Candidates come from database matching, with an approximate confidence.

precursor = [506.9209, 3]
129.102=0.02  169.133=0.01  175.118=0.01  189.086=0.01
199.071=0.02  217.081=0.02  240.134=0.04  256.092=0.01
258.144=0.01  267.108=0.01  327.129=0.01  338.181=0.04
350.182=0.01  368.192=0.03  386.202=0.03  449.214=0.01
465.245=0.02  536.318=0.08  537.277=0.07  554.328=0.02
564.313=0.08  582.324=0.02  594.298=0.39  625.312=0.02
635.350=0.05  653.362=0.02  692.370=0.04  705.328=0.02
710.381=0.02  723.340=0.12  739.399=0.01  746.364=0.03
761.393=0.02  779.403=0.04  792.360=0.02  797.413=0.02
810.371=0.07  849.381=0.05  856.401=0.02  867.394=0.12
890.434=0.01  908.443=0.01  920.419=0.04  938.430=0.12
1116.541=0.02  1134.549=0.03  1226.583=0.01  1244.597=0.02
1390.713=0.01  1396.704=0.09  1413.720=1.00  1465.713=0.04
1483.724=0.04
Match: APDVDIKGPNVDIK + a calcium ion in place of two protons (+37.947 Da) (site open)
Reliability: uncertain
Other possibilities: none in contention
Fragment assignments: 129.102 is y1-H2O; 705.328 is y6-H2O; 723.340 is y6; 739.399 is b7; 779.403 is b8-NH3; 890.434 is y8-H2O; 908.443 is y8

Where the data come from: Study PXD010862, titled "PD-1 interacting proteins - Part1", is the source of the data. The origin of the sample is Mus musculus. Sample details: material: CD4+ effector T cells; extract: Strep-Tactin affinity purification of PD-1 complexes. The proteins were cleaved with trypsin. The mass spectrometer used for acquisition was Orbitrap Fusion Lumos. Fragments with a clear isotope pattern were recalculated as singly charged ions.